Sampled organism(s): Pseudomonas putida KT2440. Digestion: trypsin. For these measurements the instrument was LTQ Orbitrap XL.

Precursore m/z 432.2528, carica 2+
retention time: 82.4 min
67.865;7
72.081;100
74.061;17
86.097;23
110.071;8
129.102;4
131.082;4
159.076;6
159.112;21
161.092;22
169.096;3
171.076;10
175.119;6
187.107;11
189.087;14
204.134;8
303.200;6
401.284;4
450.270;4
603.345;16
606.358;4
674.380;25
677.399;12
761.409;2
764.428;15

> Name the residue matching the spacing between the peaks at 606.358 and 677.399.
Subtraction gives 71.041, which matches the residue mass of alanine (A) (71.037).

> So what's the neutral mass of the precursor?
First m/z − 1.00728, then × 2: 862.491 Da.

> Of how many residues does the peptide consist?
Its length is 9 residues.

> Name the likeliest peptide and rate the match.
{"VSAGVFVGK": 0.99}

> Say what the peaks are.
204.134 = y2, 303.200 = y3, 450.270 = y4, 606.358 = y6, 677.399 = y7, 764.428 = y8, 187.107 = b2, 129.102 = y1-H2O, 169.096 = b2-H2O, 159.112 = a2, 131.082 = internal-SA-CO, 159.076 = internal-SA, 72.081 = immonium V

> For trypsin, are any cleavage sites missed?
No.

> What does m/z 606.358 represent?
The peak at m/z 606.358 is assigned to y6, which represents the last 6 residues (GVFVGK), charge 1+.